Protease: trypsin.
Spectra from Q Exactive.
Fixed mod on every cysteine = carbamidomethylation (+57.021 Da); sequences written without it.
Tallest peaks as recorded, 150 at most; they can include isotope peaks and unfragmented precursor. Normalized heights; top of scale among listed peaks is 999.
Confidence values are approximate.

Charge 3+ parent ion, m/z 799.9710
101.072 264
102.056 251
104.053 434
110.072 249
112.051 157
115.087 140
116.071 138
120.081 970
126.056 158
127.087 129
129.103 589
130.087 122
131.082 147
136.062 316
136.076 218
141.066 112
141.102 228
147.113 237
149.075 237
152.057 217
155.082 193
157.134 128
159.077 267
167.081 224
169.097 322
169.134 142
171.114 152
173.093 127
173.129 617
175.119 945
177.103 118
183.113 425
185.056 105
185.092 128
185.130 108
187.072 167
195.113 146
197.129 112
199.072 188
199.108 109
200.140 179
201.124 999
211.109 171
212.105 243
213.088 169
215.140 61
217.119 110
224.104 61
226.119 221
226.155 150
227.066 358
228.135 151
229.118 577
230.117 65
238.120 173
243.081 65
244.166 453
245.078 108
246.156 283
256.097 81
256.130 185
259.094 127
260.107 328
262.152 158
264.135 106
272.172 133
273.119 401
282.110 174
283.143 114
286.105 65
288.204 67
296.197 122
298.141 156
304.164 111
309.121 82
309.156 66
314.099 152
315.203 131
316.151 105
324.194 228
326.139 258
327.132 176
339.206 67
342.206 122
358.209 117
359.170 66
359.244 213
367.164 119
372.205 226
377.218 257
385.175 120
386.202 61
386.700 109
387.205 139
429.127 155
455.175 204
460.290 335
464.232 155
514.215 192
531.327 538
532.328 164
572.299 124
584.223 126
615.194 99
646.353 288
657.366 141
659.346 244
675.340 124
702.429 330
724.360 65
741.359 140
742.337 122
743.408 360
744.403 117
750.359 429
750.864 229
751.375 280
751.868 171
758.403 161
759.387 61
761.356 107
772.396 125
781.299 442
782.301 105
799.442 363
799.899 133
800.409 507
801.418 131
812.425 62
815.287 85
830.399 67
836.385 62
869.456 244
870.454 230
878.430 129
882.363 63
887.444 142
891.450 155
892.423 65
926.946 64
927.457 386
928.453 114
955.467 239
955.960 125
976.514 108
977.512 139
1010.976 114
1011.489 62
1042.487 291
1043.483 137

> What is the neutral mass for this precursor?
From (m/z − 1.00728) × 3 we get 2396.891 Da.

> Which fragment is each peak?
y1+ +R: 175.119
y2+ +A: 246.156
y3+ +L: 359.244
y4+ +T: 460.290
y5+ +A: 531.327
y6+ +D: 646.353
y7+ +P: 743.408
y7++: 372.205
b2+ +EV: 229.118
b3+ +I: 342.206
y8-H3PO4+: 812.425
y9-H3PO4+: 927.457
y9-H3PO4++: 464.232
y10-H3PO4+: 1042.487
b2-H2O+: 211.109
b3-H2O+: 324.194
a1+: 102.056
a2+: 201.124
int. PDAT: 385.175
F immonium: 120.081
y5+ 13C: 532.328
y9-H3PO4+ 13C: 928.453
y10-H3PO4+ 13C: 1043.483

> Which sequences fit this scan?
EVIADS[Phospho]EDDGFDDS[Phospho]PDATLAR, 99%

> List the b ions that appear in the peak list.
b2 and b3.

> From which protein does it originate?
DNA repair protein RAD16 (rad16, Q1K7P1), residues 189 to 209.